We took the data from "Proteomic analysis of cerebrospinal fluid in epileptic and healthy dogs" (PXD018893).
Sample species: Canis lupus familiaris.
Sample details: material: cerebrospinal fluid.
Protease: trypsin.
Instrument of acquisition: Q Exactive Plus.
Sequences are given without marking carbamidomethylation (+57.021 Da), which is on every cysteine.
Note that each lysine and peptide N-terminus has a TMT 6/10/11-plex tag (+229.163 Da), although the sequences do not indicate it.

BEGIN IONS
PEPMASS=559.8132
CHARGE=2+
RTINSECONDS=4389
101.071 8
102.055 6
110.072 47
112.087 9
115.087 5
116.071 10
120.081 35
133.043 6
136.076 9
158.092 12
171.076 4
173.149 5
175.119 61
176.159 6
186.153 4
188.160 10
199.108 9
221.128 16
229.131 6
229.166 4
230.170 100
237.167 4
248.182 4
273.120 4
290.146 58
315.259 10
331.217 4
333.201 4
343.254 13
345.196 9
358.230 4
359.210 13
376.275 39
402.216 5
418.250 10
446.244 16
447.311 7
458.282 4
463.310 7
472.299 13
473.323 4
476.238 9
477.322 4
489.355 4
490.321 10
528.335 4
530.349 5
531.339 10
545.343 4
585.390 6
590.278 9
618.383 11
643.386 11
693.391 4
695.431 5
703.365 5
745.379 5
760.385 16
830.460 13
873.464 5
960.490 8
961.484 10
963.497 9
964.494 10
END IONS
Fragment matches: 175.119 y1 +R | 643.386 y6 | 476.238 b2 +MD | 590.278 b3 +N | 703.365 b4 +L | 760.385 b5 +G | 873.464 b6 +L | 158.092 y1-17 | 229.131 y2-17 | 112.087 immonium R-17 | 230.170 tag ion
Rank 1: MDNLGLAR, 99%
Mass error: +0.2 ppm
Share of listed intensity explained: 31%
Bonds covered: 6 of 7
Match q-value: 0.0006
Protein: Complement C3 (C3, A0A8C0NYP3)
Location: 791-798
Taxon: Canis lupus
Measured neutral mass: 1117.612 Da